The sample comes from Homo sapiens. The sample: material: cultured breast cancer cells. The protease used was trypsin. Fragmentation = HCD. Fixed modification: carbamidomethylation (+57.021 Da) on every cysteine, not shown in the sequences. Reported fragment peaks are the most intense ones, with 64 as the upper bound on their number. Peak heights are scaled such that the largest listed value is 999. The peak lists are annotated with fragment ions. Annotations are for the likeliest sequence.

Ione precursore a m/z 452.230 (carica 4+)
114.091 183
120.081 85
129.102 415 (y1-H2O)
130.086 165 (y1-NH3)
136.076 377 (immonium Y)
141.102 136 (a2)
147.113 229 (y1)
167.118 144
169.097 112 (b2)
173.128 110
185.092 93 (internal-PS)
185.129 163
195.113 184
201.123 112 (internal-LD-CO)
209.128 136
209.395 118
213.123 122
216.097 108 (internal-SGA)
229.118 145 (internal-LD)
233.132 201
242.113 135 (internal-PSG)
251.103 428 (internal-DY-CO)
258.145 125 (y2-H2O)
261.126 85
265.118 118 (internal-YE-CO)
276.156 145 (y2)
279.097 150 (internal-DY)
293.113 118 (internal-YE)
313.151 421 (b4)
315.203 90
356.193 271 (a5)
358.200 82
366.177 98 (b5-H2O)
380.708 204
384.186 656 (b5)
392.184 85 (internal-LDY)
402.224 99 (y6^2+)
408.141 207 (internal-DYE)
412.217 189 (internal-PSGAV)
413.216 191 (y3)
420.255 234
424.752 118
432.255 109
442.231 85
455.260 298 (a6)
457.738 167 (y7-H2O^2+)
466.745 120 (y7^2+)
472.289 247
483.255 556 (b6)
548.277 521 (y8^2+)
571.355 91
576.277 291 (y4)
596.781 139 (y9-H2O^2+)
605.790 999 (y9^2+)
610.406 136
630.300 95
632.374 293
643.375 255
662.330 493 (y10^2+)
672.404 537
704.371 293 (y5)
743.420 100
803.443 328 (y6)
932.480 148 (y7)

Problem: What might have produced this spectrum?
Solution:
* APSGAVLDYEVKYHEK, probability 99%

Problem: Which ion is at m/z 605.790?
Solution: m/z 605.790 is assigned as y9^2+, that is, the last 9 residues (DYEVKYHEK), charge 2+.

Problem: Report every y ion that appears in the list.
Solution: y1, y2, y3, y4, y5, y6, y7, y8, y9 and y10.